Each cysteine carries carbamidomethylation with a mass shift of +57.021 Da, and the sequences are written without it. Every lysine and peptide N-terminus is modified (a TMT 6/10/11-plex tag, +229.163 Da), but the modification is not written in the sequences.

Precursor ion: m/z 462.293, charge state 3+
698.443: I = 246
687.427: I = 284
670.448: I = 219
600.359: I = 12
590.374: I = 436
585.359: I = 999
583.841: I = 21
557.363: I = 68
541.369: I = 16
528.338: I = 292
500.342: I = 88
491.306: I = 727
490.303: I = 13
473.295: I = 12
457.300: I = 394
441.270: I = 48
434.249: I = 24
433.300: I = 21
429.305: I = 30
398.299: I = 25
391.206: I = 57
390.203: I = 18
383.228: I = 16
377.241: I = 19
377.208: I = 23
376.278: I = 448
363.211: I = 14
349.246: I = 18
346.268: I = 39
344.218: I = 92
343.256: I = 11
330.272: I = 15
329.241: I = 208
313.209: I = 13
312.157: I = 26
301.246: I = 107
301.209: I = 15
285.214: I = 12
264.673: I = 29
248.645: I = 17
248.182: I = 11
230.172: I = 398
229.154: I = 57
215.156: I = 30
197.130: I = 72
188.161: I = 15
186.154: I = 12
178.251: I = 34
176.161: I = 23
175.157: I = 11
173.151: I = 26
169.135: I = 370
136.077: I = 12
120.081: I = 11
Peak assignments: y1 +K at 376.28; y2 +D at 491.31; y3 +V at 590.37; y4 +P at 687.43; y4++ at 344.22; b1 +V at 329.24; b2 +Q at 457.30; b3 +A at 528.34; b4 +G at 585.36; b5 +L at 698.44; y2-H2O at 473.30; a1 at 301.25; a2 at 429.31; a3 at 500.34; a4 at 557.36; a5 at 670.45; internal-PV-CO at 169.14; internal-PV at 197.13; internal-PVD at 312.16; tag ion at 230.17
Likeliest peptide: VQAGLPVDK, secure, 99%
Modified residues: only the fixed ones | Explained intensity: 88% | Bonds covered: 8 of 8 | Taxon: Desulfitobacterium hafniense | Precursor neutral mass: 1383.857 Da

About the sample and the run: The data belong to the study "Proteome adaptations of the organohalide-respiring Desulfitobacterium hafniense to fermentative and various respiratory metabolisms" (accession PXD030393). Taxon: Desulfitobacterium hafniense DCB-2. The sample: strain: DCB-2; material: cells; extract: OFF-Gel peptide fraction; fraction: 07. Digestion protease: trypsin. Data were collected with HCD fragmentation on Orbitrap Fusion Lumos.